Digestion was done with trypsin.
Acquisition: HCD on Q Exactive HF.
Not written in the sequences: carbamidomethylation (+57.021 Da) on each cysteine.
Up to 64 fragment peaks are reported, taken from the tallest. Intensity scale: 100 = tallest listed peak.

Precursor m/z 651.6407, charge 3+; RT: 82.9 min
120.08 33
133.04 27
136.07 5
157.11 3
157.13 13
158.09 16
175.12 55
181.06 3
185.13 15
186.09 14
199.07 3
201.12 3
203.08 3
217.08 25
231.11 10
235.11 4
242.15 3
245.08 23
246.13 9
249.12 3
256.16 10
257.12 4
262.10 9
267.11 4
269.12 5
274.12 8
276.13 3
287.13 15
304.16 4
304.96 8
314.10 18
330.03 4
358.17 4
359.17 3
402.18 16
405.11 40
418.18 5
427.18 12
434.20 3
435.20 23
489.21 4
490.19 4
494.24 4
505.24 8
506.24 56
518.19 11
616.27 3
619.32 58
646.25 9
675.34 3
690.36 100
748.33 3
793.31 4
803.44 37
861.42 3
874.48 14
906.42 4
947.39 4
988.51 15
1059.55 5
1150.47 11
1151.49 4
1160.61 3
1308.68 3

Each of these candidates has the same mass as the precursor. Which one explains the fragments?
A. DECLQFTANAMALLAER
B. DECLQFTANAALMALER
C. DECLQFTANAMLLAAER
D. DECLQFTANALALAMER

Option D: DECLQFTANALALAMER.

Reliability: confident
Marked peaks: [(120.08, "imm. F"), (133.04, "imm. C(cam)"), (157.11, "y1-H2O"), (157.13, "AL-CO internal"), (158.09, "y1-NH3"), (175.12, "y1"), (185.13, "AL internal"), (186.09, "AN internal"), (203.08, "AM internal"), (217.08, "a2"), (231.11, "FT-H2O internal"), (242.15, "LQ internal"), (245.08, "b2"), (246.13, "CL-CO internal"), (249.12, "FT internal"), (256.16, "ALA internal"), (257.12, "ANA internal"), (274.12, "CL internal"), (276.13, "QF internal"), (287.13, "y2-NH3"), (304.16, "y2"), (358.17, "TANA internal"), (402.18, "CLQ internal"), (405.11, "b3"), (418.18, "y3-NH3"), (434.20, "FTAN internal"), (435.20, "y3"), (489.21, "y4-NH3"), (490.19, "a4"), (506.24, "y4"), (518.19, "b4"), (619.32, "y5"), (646.25, "b5"), (690.36, "y6"), (793.31, "b6"), (803.44, "y7"), (874.48, "y8"), (947.39, "b8-H2O"), (988.51, "y9"), (1059.55, "y10"), (1150.47, "b10"), (1160.61, "y11")]